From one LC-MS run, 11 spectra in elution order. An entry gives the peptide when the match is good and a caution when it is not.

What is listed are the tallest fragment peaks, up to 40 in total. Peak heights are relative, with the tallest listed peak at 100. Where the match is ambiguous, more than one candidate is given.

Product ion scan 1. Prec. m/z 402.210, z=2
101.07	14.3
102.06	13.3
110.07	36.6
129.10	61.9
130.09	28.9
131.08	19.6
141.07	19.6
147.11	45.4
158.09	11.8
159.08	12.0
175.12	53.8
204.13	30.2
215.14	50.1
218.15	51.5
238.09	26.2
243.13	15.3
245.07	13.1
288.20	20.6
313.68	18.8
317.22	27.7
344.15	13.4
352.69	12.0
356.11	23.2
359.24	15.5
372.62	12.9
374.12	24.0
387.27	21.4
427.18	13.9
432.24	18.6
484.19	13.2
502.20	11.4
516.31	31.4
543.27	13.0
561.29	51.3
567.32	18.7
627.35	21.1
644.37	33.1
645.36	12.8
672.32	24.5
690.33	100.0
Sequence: none found
Measured neutral mass: 802.405 Da

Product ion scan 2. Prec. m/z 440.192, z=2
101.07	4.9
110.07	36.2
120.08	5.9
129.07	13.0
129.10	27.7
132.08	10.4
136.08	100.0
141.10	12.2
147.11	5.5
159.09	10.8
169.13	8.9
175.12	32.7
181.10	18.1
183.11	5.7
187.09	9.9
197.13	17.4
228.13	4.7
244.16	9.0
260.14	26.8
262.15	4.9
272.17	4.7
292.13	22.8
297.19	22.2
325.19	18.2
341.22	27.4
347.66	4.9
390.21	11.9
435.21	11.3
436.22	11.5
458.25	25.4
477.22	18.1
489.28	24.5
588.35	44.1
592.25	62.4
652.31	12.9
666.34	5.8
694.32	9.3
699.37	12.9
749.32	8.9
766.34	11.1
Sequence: TWDAC(cam)AR
Certainty: 0.70
Alternatives: anything else [0.30]
Measured neutral mass: 878.369 Da
Interpreted peaks: 159.09 -> immonium W, 175.12 -> y(1), 260.14 -> a(2), 477.22 -> y(4), 592.25 -> y(5)

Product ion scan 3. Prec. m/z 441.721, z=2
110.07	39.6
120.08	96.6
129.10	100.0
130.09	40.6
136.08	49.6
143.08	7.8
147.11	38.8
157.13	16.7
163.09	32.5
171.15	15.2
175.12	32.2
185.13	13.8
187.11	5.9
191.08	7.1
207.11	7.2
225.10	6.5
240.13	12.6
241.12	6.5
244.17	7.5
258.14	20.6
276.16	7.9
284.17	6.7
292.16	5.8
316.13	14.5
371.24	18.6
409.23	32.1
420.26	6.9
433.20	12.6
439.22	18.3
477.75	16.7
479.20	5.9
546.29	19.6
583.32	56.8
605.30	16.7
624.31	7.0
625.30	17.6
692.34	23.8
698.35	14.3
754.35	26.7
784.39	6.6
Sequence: not identified
Measured neutral mass: 881.427 Da

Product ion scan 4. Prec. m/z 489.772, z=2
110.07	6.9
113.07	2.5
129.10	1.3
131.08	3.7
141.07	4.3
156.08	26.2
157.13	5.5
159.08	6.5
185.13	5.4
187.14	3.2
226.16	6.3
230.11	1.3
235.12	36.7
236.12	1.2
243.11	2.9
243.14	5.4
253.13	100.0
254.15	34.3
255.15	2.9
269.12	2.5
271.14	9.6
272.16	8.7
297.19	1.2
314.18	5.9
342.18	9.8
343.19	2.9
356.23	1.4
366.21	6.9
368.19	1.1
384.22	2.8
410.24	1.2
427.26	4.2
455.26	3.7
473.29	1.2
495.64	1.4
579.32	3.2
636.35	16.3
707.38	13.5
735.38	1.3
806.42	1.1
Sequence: no peptide assigned
Measured neutral mass: 977.529 Da

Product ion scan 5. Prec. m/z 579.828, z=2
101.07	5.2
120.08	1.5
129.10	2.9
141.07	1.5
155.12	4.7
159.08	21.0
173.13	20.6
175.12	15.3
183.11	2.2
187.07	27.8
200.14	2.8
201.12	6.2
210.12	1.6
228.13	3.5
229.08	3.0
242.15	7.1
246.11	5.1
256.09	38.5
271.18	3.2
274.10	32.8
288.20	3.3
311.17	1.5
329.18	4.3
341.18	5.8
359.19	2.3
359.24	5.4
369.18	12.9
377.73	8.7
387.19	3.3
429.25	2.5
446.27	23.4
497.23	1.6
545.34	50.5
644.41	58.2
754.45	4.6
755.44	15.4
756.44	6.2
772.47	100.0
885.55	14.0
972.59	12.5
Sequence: unidentified
Measured neutral mass: 1157.641 Da

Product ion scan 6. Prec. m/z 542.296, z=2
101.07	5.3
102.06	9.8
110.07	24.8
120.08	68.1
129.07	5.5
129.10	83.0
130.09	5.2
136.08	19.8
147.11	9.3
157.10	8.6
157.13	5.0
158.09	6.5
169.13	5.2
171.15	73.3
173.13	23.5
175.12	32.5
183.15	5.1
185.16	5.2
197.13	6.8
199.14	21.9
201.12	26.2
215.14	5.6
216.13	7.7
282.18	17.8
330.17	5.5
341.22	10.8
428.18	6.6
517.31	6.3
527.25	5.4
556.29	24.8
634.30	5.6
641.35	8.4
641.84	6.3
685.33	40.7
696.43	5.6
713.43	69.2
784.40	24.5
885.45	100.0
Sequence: VVTVEYAFR
Certainty: 0.95
Measured neutral mass: 1082.577 Da
Interpreted peaks: 102.06 -> immonium E, 120.08 -> immonium F, 136.08 -> immonium Y, 158.09 -> y(1)-NH3, 171.15 -> a(2), 173.13 -> VT-CO internal, 175.12 -> y(1), 199.14 -> b(2), 201.12 -> VT internal, 282.18 -> b(3)-H2O, 330.17 -> TVE internal, 556.29 -> y(4), 685.33 -> y(5), 784.40 -> y(6), 885.45 -> y(7)

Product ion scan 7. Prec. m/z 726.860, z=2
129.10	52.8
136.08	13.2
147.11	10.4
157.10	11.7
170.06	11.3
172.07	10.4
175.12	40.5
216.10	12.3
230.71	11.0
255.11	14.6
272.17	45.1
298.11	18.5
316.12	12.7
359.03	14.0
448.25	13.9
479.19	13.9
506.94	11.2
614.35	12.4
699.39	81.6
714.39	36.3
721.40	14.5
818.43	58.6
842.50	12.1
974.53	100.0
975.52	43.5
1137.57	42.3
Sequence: no reliable match
Measured neutral mass: 1451.705 Da

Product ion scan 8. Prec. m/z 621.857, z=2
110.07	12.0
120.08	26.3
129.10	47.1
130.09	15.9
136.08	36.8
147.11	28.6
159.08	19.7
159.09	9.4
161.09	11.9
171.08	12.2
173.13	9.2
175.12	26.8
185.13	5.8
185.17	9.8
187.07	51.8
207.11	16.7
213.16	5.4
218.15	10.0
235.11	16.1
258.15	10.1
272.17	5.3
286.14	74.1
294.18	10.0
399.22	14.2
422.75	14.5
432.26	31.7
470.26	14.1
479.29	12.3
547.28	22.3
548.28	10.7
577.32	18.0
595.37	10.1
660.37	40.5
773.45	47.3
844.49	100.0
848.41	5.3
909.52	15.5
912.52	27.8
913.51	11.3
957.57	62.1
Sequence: AVDLAQWRKR
Certainty: 0.65
Alternatives: anything else [0.35]
Measured neutral mass: 1241.699 Da
Interpreted peaks: 159.09 -> immonium W, 175.12 -> y(1), 185.13 -> LA internal, 258.15 -> a(3), 286.14 -> b(3), 399.22 -> b(4), 422.75 -> y(6)^2+, 470.26 -> b(5), 479.29 -> y(7)^2+, 773.45 -> y(5), 844.49 -> y(6), 957.57 -> y(7)

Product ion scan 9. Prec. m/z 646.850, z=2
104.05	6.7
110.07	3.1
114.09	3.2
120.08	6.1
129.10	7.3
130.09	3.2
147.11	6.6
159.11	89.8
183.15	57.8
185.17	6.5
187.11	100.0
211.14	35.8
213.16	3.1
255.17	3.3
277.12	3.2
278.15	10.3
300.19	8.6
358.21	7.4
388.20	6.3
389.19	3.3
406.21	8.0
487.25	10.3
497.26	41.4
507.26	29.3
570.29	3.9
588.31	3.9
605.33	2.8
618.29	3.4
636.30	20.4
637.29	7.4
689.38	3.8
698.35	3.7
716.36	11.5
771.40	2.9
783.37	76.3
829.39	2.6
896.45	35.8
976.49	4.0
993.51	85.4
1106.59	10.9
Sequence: none found
Measured neutral mass: 1291.685 Da

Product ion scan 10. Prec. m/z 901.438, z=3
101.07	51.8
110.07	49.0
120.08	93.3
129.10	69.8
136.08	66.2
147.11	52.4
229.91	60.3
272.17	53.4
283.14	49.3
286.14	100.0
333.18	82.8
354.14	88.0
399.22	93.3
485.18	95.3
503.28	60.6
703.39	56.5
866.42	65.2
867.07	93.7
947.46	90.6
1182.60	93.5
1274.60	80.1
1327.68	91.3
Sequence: unassigned
Measured neutral mass: 2701.292 Da

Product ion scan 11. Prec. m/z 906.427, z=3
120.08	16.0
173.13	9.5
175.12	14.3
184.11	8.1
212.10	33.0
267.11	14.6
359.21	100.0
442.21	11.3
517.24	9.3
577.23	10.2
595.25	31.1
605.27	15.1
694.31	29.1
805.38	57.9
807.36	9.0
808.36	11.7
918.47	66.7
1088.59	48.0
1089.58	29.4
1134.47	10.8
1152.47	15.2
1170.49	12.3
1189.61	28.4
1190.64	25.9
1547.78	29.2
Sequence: not identified
Measured neutral mass: 2716.259 Da

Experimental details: Protein digestion was performed with trypsin. MS used: Q Exactive.